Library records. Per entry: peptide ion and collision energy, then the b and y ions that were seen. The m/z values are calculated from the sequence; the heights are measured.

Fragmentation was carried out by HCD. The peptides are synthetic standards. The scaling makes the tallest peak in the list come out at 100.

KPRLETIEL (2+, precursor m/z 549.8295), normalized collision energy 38
132.102, 87 = y1;
226.155, 2 = b2;
261.145, 8 = y2;
312.695, 10 = b5++;
363.219, 49 = b6++;
382.256, 10 = b3;
419.761, 27 = b7++;
475.276, 5 = y4;
484.282, 15 = b8++;
495.340, 6 = b4;
624.383, 49 = b5;
725.430, 100 = b6;
838.515, 74 = b7;
873.504, 5 = y7;
967.557, 60 = b8;
970.557, 44 = y8

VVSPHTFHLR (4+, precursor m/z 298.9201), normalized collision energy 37
175.119, 71 = y1;
199.144, 2 = b2;
213.135, 16 = y3++;
270.817, 4 = y6+++;
286.669, 4 = y4++;
288.203, 39 = y2;
337.193, 3 = y5++;
405.722, 11 = y6++;
425.262, 36 = y3;
572.330, 55 = y4;
673.378, 100 = y5;
810.437, 21 = y6

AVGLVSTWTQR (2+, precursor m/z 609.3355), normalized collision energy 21
171.113, 24 = b2;
175.119, 5 = y1;
228.134, 20 = b3;
303.178, 4 = y2;
341.218, 56 = b4;
404.225, 12 = y3;
439.230, 4 = y7++;
440.287, 40 = b5;
495.772, 3 = y8++;
524.283, 14 = y9++;
527.319, 6 = b6;
573.817, 4 = y10++;
590.305, 16 = y4;
628.366, 3 = b7;
691.352, 18 = y5;
778.384, 100 = y6;
814.446, 2 = b8;
877.453, 72 = y7;
915.493, 1 = b9;
990.537, 4 = y8;
1043.552, 1 = b10;
1047.558, 37 = y9

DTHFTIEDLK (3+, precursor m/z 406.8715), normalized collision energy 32
147.113, 65 = y1;
217.082, 6 = b2;
260.197, 100 = y2;
301.632, 4 = b5++;
309.179, 2 = y5++;
354.141, 47 = b3;
375.224, 28 = y3;
501.209, 36 = b4;
501.766, 3 = y8++;
504.266, 66 = y4;
602.257, 52 = b5;
617.350, 17 = y5;
715.341, 1 = b6;
718.398, 3 = y6;
865.467, 4 = y7

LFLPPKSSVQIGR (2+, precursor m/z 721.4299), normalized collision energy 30
175.119, 2 = y1;
232.140, 1 = y2;
261.160, 24 = b2;
374.244, 3 = b3;
437.759, 2 = y8++;
473.283, 1 = y4;
486.285, 9 = y9++;
534.812, 100 = y10++;
591.354, 9 = y11++;
659.383, 2 = y6;
746.416, 5 = y7;
874.510, 3 = y8;
971.563, 15 = y9;
1068.616, 32 = y10;
1181.700, 2 = y11

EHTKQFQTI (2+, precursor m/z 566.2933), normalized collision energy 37
132.102, 30 = y1;
233.150, 47 = y2;
267.109, 100 = b2;
368.156, 18 = b3;
386.193, 8 = b6++;
624.310, 11 = b5

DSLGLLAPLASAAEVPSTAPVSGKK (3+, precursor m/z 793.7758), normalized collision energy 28
147.113, 5 = y1;
203.066, 14 = b2;
308.195, 2 = y6++;
316.150, 14 = b3;
373.172, 39 = b4;
419.261, 5 = y4;
486.256, 43 = b5;
535.814, 4 = y11++;
599.340, 20 = b6;
600.335, 8 = y12++;
615.382, 16 = y6;
670.377, 15 = b7;
671.372, 6 = y14++;
714.888, 3 = y15++;
750.407, 7 = y16++;
787.467, 2 = y8;
855.475, 100 = y18++;
874.499, 5 = y9;
890.994, 85 = y19++;
947.536, 67 = y20++;
971.552, 96 = y10;
1004.078, 11 = y21++;
1032.589, 23 = y22++;
1070.620, 14 = y11;
1199.663, 11 = y12;
1270.700, 13 = y13;
1341.737, 5 = y14;
1428.769, 6 = y15

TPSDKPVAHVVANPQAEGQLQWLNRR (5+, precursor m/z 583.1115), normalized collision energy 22
199.108, 1 = b2;
401.167, 1 = b4;
433.902, 1 = y10+++;
436.746, 1 = y6++;
439.570, 3 = b13+++;
457.581, 4 = y11+++;
467.243, 2 = b9++;
471.921, 22 = b14+++;
493.288, 2 = y7++;
500.267, 2 = y12+++;
514.607, 10 = b15+++;
516.777, 6 = b10++;
532.618, 77 = y13+++;
538.286, 6 = b16+++;
557.317, 2 = y8++;
566.311, 5 = b11++;
585.828, 22 = y9++;
601.830, 13 = b12++;
650.349, 39 = y10++;
658.852, 97 = b13++;
660.357, 5 = y17+++;
685.868, 100 = y11++;
707.378, 1 = b14++;
749.897, 5 = y12++;
771.407, 4 = b15++;
798.424, 2 = y13++

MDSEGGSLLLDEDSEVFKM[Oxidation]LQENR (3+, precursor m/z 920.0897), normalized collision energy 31
175.119, 14 = y1;
247.075, 97 = b2;
289.162, 26 = y2;
334.107, 44 = b3;
418.204, 14 = y3;
463.149, 11 = b4;
467.742, 5 = y7++;
546.263, 21 = y4;
577.192, 5 = b6;
590.811, 4 = y9++;
659.347, 25 = y5;
664.224, 6 = b7;
698.848, 19 = y11++;
756.362, 13 = y12++;
777.308, 7 = b8;
806.383, 26 = y6;
820.883, 19 = y13++;
878.396, 57 = y14++;
890.392, 4 = b9;
934.477, 21 = y7;
934.938, 100 = y15++;
991.480, 83 = y16++;
1003.477, 4 = b10;
1048.022, 36 = y17++;
1081.546, 31 = y8;
1091.538, 24 = y18++;
1120.049, 26 = y19++;
1148.560, 65 = y20++;
1180.614, 11 = y9;
1213.081, 14 = y21++;
1256.597, 21 = y22++;
1309.657, 5 = y10;
1314.111, 12 = y23++;
1396.689, 13 = y11;
1511.716, 6 = y12;
1640.758, 5 = y13;
1755.785, 5 = y14;
1868.870, 3 = y15